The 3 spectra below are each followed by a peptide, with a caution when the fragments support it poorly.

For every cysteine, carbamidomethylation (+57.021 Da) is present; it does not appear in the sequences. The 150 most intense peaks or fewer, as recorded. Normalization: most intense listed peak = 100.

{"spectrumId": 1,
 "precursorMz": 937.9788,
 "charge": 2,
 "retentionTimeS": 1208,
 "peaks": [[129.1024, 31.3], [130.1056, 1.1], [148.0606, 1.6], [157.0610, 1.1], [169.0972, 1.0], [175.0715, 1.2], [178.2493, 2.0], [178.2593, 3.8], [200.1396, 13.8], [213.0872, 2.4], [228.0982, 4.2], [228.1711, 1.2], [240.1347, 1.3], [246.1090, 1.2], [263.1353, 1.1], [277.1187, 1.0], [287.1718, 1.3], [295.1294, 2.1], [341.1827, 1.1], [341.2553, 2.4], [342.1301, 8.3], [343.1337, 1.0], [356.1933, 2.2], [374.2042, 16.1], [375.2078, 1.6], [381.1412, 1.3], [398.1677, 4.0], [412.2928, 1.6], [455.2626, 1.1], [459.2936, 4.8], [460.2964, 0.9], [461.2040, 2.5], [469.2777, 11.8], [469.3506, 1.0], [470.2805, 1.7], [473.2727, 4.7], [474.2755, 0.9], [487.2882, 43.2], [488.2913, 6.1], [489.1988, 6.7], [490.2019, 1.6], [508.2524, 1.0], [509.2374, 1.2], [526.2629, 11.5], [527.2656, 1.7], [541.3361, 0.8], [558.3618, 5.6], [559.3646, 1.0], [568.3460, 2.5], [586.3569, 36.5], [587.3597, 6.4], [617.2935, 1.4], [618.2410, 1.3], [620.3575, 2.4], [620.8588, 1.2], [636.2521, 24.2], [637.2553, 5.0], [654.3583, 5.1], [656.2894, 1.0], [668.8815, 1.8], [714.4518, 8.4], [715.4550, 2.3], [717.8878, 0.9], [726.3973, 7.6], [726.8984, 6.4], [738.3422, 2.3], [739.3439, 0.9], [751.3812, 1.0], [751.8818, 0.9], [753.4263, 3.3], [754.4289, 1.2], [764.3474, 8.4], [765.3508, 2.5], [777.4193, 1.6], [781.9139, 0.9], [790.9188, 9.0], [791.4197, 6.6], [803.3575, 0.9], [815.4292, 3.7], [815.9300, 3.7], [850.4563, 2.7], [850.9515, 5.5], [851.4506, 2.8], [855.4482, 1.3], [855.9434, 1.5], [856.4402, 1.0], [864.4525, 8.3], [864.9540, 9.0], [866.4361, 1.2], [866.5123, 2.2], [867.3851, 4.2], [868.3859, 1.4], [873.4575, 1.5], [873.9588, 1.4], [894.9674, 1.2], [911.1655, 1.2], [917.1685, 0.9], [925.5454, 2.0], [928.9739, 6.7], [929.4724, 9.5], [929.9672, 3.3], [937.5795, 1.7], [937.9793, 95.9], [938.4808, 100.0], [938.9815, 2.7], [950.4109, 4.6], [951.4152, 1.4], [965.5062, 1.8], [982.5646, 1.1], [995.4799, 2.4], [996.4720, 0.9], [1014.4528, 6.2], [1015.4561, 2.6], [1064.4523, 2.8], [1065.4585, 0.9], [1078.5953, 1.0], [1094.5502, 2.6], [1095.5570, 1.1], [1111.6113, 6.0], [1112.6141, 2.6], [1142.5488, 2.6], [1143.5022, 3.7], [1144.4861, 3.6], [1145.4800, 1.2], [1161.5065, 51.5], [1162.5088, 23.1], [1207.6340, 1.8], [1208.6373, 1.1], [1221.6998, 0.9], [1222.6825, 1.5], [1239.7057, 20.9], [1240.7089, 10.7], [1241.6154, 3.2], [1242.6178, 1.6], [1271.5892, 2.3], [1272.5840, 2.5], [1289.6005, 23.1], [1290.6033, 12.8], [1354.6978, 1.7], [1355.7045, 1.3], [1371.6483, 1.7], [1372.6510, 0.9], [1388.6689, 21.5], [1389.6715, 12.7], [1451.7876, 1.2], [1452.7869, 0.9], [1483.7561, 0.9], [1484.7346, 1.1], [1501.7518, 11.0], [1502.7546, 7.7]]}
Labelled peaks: 148.0606 = y1 +E; 295.1294 = y2 +F; 636.2521 = y5 +PDE; 764.3474 = y6 +K; 950.4109 = y8 +GE; 1064.4523 = y9 +N; 1161.5065 = y10 +P; 1289.6005 = y11 +K; 1388.6689 = y12 +V; 1501.7518 = y13 +I; 751.3812 = y13++; 815.4292 = y14++ +K; 850.9515 = y15++ +A; 175.0715 = b2 +SS; 246.1090 = b3 +A; 374.2042 = b4 +K; 487.2882 = b5 +I; 586.3569 = b6 +V; 714.4518 = b7 +K; 925.5454 = b9 +PN; 982.5646 = b10 +G; 1111.6113 = b11 +E; 1239.7057 = b12 +K; 620.3575 = b12++; 668.8815 = b13++ +P; 1451.7876 = b14 +D; 726.3973 = b14++; 790.9188 = b15++ +E; 864.4525 = b16++ +F; 277.1187 = y2-H2O; 618.2410 = y5-H2O; 1143.5022 = y10-H2O; 1144.4861 = y10-NH3; 1271.5892 = y11-H2O; 1272.5840 = y11-NH3; 1371.6483 = y12-NH3; 1483.7561 = y13-H2O; 1484.7346 = y13-NH3; 157.0610 = b2-H2O; 228.0982 = b3-H2O; 356.1933 = b4-H2O; 469.2777 = b5-H2O; 568.3460 = b6-H2O; 1221.6998 = b12-H2O; 1222.6825 = b12-NH3; 717.8878 = b14-NH3++; 781.9139 = b15-H2O++; 855.4482 = b16-H2O++; 855.9434 = b16-NH3++; 459.2936 = a5; 558.3618 = a6; 928.9739 = precursor-H2O++; 929.4724 = precursor-NH3++; 937.9793 = precursor++; 200.1396 = internal AK; 213.0872 = internal PD; 228.1711 = internal VK; 287.1718 = internal SAK; 341.1827 = internal KPD; 341.2553 = internal KIV; 342.1301 = internal PDE; 398.1677 = internal PNGE; 412.2928 = internal AKIV; 469.3506 = internal KIVK; 489.1988 = internal PDEF; 526.2629 = internal PNGEK; 343.1337 = internal PDE M+1; 375.2078 = b4 M+1; 460.2964 = a5 M+1; 470.2805 = b5-H2O M+1; 488.2913 = b5 M+1; 490.2019 = internal PDEF M+1; 527.2656 = internal PNGEK M+1; 559.3646 = a6 M+1; 587.3597 = b6 M+1; 620.8588 = b12++ M+1; 637.2553 = y5 M+1; 715.4550 = b7 M+1; 726.8984 = b14++ M+1; 751.8818 = y13++ M+1; 765.3508 = y6 M+1; 791.4197 = b15++ M+1; 815.9300 = y14++ M+1; 851.4506 = y15++ M+1; 856.4402 = b16-NH3++ M+1; 864.9540 = b16++ M+1; 929.9672 = precursor-NH3++ M+1; 938.4808 = precursor++ M+1; 938.9815 = precursor++ M+2; 951.4152 = y8 M+1; 1065.4585 = y9 M+1; 1112.6141 = b11 M+1; 1145.4800 = y10-NH3 M+1; 1162.5088 = y10 M+1; 1240.7089 = b12 M+1; 1290.6033 = y11 M+1; 1372.6510 = y12-NH3 M+1; 1389.6715 = y12 M+1; 1452.7869 = b14 M+1; 1502.7546 = y13 M+1
Rank 1: SSAKIVKPNGEKPDEFE, 99%
Molecular formula: C82H131N21O29
Bond coverage: 15 of 16
Organism: Homo sapiens

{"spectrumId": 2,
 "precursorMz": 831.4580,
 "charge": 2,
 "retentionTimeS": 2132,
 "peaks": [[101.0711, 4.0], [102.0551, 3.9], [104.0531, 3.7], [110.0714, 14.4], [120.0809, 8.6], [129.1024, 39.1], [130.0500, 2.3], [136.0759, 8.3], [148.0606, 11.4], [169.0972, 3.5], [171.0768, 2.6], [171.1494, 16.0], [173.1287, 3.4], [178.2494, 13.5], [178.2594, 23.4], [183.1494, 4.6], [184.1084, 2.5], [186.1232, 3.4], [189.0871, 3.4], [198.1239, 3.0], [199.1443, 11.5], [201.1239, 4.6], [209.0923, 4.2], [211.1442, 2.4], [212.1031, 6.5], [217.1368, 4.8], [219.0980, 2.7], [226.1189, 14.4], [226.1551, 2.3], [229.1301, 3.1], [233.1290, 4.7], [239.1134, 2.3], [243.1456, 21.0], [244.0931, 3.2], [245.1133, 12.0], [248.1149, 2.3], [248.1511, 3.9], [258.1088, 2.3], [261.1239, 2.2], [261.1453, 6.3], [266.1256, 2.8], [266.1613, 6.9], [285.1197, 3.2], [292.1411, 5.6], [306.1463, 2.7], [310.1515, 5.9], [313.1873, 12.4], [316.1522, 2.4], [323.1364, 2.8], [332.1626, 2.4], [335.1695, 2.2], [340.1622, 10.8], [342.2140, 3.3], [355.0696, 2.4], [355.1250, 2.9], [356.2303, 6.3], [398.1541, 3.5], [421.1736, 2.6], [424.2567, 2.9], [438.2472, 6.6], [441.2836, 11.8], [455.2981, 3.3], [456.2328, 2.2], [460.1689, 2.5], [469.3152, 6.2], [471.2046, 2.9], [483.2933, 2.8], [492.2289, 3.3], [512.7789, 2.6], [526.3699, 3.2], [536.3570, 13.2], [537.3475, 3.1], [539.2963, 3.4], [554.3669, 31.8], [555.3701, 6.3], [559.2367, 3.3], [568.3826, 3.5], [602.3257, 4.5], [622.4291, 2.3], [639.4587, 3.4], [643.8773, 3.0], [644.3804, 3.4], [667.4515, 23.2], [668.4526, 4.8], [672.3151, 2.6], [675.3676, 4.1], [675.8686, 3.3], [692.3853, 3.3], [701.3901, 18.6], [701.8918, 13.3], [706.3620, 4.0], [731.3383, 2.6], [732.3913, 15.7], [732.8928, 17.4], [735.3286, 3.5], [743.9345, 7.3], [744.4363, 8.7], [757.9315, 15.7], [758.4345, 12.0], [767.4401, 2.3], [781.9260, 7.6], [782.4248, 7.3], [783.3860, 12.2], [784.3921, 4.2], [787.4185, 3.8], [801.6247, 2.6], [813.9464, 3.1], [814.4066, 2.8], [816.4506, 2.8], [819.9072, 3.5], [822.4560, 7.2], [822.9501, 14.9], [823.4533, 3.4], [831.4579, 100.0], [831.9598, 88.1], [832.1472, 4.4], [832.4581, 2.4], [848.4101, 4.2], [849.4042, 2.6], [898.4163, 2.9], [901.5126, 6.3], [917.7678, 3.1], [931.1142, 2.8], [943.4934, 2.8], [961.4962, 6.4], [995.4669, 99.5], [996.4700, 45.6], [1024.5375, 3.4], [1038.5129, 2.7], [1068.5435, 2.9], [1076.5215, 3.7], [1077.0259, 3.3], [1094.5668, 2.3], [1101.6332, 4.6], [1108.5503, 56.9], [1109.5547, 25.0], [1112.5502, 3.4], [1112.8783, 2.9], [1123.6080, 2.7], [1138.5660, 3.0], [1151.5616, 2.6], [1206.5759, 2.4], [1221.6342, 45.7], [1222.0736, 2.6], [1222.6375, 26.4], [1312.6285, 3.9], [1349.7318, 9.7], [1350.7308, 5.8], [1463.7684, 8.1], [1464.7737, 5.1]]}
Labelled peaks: 148.0606 = y1 +E; 261.1453 = y2 +I; 398.1541 = y3 +D[Cation:Na]; 783.3860 = y7; 898.4163 = y8 +D; 995.4669 = y9 +P; 1108.5503 = y10 +I; 1221.6342 = y11 +L; 1349.7318 = y12 +K; 675.3676 = y12++; 1463.7684 = y13 +N; 732.3913 = y13++; 781.9260 = y14++ +V; 199.1443 = b2 +VV; 313.1873 = b3 +N; 441.2836 = b4 +K; 554.3669 = b5 +L; 667.4515 = b6 +I; 701.3901 = b13++; 757.9315 = b14++ +I; 130.0500 = y1-H2O; 424.2567 = b4-NH3; 536.3570 = b5-H2O; 692.3853 = b13-H2O++; 171.1494 = a2; 526.3699 = a5; 639.4587 = a6; 822.4560 = precursor-H2O++; 822.9501 = precursor-NH3++; 831.4579 = precursor++; 173.1287 = internal SI-CO; 183.1494 = internal IP-CO; 186.1232 = internal GK; 201.1239 = internal SI; 211.1442 = internal IP; 243.1456 = internal NK; 316.1522 = internal DSI; 342.2140 = internal VNK; 356.2303 = internal NKL; 455.2981 = internal VNKL; 469.3152 = internal NKLI; 102.0551 = imm(E); 555.3701 = b5 M+1; 668.4526 = b6 M+1; 675.8686 = y12++ M+1; 701.8918 = b13++ M+1; 732.8928 = y13++ M+1; 758.4345 = b14++ M+1; 782.4248 = y14++ M+1; 784.3921 = y7 M+1; 823.4533 = precursor-NH3++ M+1; 831.9598 = precursor++ M+1; 832.4581 = precursor++ M+2; 996.4700 = y9 M+1; 1109.5547 = y10 M+1; 1222.6375 = y11 M+1; 1350.7308 = y12 M+1; 1464.7737 = y13 M+1
Rank 1: VVNKLIPDSIGKDIE, carrying a sodium ion in place of a proton (+21.982 Da) at an undetermined site, 90%
Organism: Homo sapiens

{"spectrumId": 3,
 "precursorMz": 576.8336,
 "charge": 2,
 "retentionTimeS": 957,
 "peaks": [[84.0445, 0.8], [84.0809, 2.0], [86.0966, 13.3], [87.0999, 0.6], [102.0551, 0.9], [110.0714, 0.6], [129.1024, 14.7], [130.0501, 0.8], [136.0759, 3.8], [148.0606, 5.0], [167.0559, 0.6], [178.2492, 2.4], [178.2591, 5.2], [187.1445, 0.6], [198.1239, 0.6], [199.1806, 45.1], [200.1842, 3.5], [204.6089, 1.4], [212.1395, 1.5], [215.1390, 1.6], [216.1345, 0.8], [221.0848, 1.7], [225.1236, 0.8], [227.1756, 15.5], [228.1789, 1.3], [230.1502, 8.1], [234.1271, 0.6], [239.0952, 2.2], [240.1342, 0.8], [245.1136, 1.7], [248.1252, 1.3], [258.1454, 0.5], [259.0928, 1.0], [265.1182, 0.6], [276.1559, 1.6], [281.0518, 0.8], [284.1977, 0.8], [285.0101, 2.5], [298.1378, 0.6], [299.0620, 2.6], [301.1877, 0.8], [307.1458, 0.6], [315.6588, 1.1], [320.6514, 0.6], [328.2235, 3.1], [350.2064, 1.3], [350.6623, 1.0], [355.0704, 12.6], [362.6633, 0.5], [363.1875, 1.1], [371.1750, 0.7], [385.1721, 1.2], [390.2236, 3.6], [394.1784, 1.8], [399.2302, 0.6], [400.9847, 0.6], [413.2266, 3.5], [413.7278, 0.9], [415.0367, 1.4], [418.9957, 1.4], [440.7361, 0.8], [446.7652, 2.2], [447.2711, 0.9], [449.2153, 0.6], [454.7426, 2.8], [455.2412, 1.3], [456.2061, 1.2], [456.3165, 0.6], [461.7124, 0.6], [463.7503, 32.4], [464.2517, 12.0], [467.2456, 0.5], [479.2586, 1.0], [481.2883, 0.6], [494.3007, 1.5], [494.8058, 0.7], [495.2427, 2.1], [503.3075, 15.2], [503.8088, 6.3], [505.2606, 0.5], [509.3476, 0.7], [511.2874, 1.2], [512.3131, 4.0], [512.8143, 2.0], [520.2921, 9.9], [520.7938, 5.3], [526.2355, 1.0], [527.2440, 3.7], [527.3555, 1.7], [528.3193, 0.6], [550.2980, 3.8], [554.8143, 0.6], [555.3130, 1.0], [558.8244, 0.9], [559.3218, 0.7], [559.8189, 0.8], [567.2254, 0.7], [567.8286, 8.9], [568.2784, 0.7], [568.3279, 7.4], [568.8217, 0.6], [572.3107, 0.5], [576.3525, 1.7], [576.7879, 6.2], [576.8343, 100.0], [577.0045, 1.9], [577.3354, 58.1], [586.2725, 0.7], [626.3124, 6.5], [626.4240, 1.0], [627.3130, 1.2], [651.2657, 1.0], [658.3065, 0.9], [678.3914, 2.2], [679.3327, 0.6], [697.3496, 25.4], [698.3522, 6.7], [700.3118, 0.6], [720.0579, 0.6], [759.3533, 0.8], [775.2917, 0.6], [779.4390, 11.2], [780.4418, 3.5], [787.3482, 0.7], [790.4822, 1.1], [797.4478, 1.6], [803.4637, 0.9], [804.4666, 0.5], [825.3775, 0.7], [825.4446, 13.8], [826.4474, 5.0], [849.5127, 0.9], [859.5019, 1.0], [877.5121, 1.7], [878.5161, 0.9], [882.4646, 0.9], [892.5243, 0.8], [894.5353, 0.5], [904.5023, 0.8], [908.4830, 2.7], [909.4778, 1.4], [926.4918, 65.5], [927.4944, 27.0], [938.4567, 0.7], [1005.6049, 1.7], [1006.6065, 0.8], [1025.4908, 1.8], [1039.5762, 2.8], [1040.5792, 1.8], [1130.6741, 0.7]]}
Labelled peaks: none made
Rank 1: none found

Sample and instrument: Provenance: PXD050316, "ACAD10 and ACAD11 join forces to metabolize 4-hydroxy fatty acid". This one is from Homo sapiens. Experimental condition: material: cell lysate affinity pull-down; extract: anti-HA pull-down. Protein cleavage by Glu-C. Setup: Orbitrap Fusion Lumos, HCD.